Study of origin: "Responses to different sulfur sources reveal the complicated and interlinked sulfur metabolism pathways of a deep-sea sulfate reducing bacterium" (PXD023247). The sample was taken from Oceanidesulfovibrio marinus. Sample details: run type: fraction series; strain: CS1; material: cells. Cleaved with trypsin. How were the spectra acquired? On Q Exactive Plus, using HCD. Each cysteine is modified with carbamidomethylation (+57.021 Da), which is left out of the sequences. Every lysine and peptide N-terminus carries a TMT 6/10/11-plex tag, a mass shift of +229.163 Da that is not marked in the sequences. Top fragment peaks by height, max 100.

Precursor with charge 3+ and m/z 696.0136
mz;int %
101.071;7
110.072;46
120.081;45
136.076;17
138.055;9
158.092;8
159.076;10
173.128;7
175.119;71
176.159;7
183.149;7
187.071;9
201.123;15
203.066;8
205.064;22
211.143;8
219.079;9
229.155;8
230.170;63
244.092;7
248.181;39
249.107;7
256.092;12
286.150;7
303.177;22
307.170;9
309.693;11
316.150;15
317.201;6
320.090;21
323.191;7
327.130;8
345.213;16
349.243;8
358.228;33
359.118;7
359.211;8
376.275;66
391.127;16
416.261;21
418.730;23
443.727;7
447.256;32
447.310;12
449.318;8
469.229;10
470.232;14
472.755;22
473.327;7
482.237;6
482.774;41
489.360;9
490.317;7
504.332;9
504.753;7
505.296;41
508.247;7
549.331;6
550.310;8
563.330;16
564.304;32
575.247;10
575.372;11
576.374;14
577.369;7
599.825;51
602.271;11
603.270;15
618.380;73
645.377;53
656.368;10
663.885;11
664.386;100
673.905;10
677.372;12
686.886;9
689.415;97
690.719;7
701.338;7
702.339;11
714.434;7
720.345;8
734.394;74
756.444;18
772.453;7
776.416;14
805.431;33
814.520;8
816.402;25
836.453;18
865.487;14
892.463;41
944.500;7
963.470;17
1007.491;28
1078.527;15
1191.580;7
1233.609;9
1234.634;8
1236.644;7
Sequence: QFLAM(+15.99)GDADSAGNFLQR
Assignment confidence: secure
Mods: oxidation on M5; Formula: C87[13C]4H141N24[15N]O29S; Explained intensity: 41%; Cleavages seen: 15 of 16; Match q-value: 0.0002; Source protein: Tetratricopeptide repeat protein (DQK91_13030, A0A6P1ZIW5); Residues: 143-159; Measured neutral mass: 2085.019 Da
Ions assigned:
689.415 → b4
734.394 → y6
618.380 → b3
175.119 → y1
230.170 → tag ion
120.081 → immonium F
892.463 → y8
505.296 → b2
805.431 → y7
358.228 → b1
1007.491 → y9
303.177 → y2
320.090 → int. M(+15.99)GD
416.261 → y3
836.453 → b5
391.127 → int. AM(+15.99)GD
563.330 → y4
1078.527 → y10
677.372 → y5
158.092 → y1-NH3
772.453 → b5-CH4SO
286.150 → y2-NH3
244.092 → int. GDA
944.500 → b7-CH4SO
359.118 → int. GDAD
101.071 → immonium Q